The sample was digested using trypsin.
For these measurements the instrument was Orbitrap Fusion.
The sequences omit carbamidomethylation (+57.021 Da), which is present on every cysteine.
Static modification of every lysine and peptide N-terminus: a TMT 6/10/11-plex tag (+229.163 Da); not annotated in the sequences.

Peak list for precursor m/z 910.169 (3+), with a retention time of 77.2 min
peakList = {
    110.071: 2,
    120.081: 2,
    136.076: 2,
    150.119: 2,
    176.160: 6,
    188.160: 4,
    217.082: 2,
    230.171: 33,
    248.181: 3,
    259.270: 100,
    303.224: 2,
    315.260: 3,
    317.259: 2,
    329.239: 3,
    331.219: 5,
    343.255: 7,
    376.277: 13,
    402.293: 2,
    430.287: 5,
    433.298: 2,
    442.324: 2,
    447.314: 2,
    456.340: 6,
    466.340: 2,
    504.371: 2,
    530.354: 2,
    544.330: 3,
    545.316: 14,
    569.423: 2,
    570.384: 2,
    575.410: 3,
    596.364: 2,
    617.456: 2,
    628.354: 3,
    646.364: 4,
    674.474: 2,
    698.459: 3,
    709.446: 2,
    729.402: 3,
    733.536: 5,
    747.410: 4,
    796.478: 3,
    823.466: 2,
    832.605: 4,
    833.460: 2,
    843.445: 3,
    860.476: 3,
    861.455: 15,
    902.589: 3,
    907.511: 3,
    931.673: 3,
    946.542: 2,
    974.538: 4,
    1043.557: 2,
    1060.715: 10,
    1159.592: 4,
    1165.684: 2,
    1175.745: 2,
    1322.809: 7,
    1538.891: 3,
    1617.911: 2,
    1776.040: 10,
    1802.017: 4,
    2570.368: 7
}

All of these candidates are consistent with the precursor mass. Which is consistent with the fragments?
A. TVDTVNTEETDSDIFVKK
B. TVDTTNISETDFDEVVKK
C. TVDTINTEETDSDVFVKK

Final answer: B, TVDTTNISETDFDEVVKK.

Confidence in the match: firm, 99%
Assignments: 120.081 is imm. F | 230.171 is intact tag | 303.224 is a1 | 331.219 is b1 | 376.277 is y1 | 402.293 is a2 | 430.287 is b2 | 466.340 is y4²⁺ | 545.316 is b3 | 628.354 is b4-H2O | 646.364 is b4 | 729.402 is b5-H2O | 733.536 is y2 | 747.410 is b5 | 832.605 is y3 | 833.460 is a6 | 843.445 is b6-H2O | 861.455 is b6 | 931.673 is y4 | 946.542 is a7 | 974.538 is b7 | 1043.557 is b8-H2O | 1060.715 is y5 | 1175.745 is y6 | 1322.809 is y7 | 1538.891 is y9